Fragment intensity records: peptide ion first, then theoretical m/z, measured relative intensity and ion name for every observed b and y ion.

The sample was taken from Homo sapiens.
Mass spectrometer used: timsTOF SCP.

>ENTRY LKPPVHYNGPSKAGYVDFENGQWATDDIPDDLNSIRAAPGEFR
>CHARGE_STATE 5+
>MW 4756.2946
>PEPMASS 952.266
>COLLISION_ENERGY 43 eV
peak_mz,relative abundance,Annotation
242.19,0.23,b(2)
322.19,0.27,y(2)
451.23,0.10,y(3)
508.25,0.21,y(4)
605.30,0.25,y(5)
665.86,0.33,y(12)^2
676.34,0.10,y(6)
723.38,0.23,y(13)^2
723.90,0.54,b(14)^2
747.38,0.44,y(7)
780.89,0.48,y(14)^2
805.43,0.32,b(15)^2
829.42,1.00,y(15)^2
835.48,0.10,b(7)
854.96,0.17,b(16)^2
885.96,0.30,y(16)^2
903.48,0.40,y(8)
943.47,0.21,y(17)^2
986.01,0.25,b(18)^2
1000.99,0.37,y(18)^2
1006.55,0.23,b(9)
1051.51,0.17,y(19)^2
1087.03,0.25,y(20)^2
1180.07,0.21,y(21)^2
1200.09,0.05,b(22)^2
1318.73,0.10,b(12)

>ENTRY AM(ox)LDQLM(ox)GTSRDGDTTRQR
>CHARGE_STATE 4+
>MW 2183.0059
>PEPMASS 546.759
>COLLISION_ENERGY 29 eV
peak_mz,relative abundance,Annotation
219.08,0.14,b(2)
303.18,0.41,y(2)
331.19,0.66,y(5)^2
388.70,1.00,y(6)^2
417.21,0.61,y(7)^2
447.19,0.50,b(4)
646.82,0.24,y(11)^2
661.37,0.16,y(5)
675.33,0.15,y(12)^2
805.39,0.15,y(14)^2
869.42,0.53,y(15)^2

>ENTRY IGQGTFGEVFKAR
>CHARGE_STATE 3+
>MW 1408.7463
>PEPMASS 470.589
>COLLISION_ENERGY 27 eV
peak_mz,relative abundance,Annotation
246.16,0.33,y(2)
374.25,0.22,y(3)
403.73,0.06,y(7)^2
477.26,1.00,y(8)^2
521.32,0.51,y(4)
556.30,0.31,y(10)^2
620.33,0.24,y(11)^2
620.39,0.28,y(5)
661.33,0.22,b(7)
749.43,0.19,y(6)
806.45,0.28,y(7)
953.52,0.10,y(8)

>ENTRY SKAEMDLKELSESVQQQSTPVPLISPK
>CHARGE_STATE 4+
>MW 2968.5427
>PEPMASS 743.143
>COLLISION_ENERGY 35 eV
peak_mz,relative abundance,Annotation
216.13,0.63,b(2)
244.17,0.49,y(2)
327.71,0.74,y(6)^2
331.20,0.53,y(3)
416.21,0.22,b(4)
425.77,0.68,y(8)^2
444.28,0.56,y(4)
452.23,0.85,b(8)^2
476.30,0.42,y(9)^2
516.76,0.38,b(9)^2
547.25,0.26,b(5)
557.37,0.52,y(5)
573.30,0.43,b(10)^2
616.81,0.50,b(11)^2
654.42,0.83,y(6)
662.28,0.28,b(6)
681.33,0.50,b(12)^2
724.85,1.00,b(13)^2
753.49,0.52,y(7)
761.44,0.39,y(14)^2
774.38,0.59,b(14)^2
775.37,0.21,b(7)
838.41,0.54,b(15)^2
850.54,0.79,y(8)
902.44,0.55,b(16)^2
903.46,0.32,b(8)
951.59,0.18,y(9)
966.47,0.41,b(17)^2
969.53,0.53,y(18)^2
1038.62,0.33,y(10)
1145.59,0.19,b(10)

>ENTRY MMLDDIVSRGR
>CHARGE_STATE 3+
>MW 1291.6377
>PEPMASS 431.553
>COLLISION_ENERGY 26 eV
peak_mz,relative abundance,Annotation
232.14,0.34,y(2)
287.67,0.33,y(5)^2
344.22,0.49,y(6)^2
401.73,0.46,y(7)^2
459.24,0.27,y(8)^2
475.27,0.69,y(4)
515.79,1.00,y(9)^2
574.34,0.19,y(5)
581.31,0.24,y(10)^2
687.43,0.16,y(6)
802.45,0.14,y(7)
917.48,0.19,y(8)

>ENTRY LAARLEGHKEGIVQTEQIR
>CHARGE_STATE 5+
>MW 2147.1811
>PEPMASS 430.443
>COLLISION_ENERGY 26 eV
peak_mz,relative abundance,Annotation
288.20,0.17,y(2)
416.26,1.00,y(3)
488.79,0.61,b(9)^2
525.35,0.35,b(5)
545.30,0.65,y(4)
581.82,0.47,b(11)^2
638.36,0.37,b(12)^2
646.35,0.93,y(5)
711.41,0.46,b(7)
719.39,0.46,y(12)^2
774.41,0.19,y(6)
848.47,0.40,b(8)